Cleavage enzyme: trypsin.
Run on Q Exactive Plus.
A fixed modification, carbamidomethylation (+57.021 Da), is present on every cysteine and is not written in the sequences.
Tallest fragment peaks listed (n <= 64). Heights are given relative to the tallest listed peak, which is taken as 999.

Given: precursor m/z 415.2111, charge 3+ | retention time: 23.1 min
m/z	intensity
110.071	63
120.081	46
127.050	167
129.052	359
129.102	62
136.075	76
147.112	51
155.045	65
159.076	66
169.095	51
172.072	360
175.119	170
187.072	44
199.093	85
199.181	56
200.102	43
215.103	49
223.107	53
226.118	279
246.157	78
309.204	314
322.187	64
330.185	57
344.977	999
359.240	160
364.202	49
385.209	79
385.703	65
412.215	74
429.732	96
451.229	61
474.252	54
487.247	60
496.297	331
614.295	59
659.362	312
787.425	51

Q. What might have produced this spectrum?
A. GNVDAQYHLAR
Chance of being right: 99%

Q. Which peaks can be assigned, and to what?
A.
110.071  immonium H
136.075  immonium Y
155.045  b(2)-NH3
172.072  b(2)
175.119  y(1)
246.157  y(2)
322.187  internal HLA
330.185  y(5)++
359.240  y(3)
385.703  y(6)-NH3++
429.732  y(7)++
487.247  y(8)++
496.297  y(4)
659.362  y(5)
787.425  y(6)

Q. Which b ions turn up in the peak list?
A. b2.

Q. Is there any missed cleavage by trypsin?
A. Missed cleavages: none.